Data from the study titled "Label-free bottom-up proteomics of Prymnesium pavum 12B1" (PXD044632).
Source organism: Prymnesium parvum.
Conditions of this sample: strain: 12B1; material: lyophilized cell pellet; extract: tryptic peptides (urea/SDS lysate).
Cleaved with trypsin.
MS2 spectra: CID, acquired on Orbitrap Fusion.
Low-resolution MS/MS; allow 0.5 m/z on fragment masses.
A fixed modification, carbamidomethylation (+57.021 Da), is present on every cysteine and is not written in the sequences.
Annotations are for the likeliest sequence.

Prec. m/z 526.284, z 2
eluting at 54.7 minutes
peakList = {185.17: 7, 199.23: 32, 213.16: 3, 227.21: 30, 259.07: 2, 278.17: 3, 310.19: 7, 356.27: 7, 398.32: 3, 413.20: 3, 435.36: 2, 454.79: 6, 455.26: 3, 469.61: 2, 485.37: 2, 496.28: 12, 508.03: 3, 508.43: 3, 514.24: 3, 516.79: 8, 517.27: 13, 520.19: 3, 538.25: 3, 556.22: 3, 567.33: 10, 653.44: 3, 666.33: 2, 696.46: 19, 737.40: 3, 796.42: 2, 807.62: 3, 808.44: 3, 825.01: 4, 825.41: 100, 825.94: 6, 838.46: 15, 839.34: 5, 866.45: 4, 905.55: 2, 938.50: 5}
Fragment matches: [(199.23, "a2"), (227.21, "b2"), (310.19, "y2"), (356.27, "b3"), (413.20, "y7^2"), (485.37, "b4"), (496.28, "y4"), (517.27, "prec-H2O^2"), (538.25, "b5-H2O"), (556.22, "b5"), (567.33, "y5"), (696.46, "y6"), (825.41, "y7"), (905.55, "b8"), (938.50, "y8")]
Likeliest peptide: LLEEASVYK, 0.99
Molecular formula: C48H78N10O16 | Calculated monoisotopic mass: 1050.5597 Da | Share of listed intensity explained: 71% | Backbone bonds with an ion: 7 of 8 | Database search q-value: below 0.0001 | Protein: Ion transport domain-containing protein (AB1Y20_002365, A0AB34J8Y3) | Neutral mass: 1050.553 Da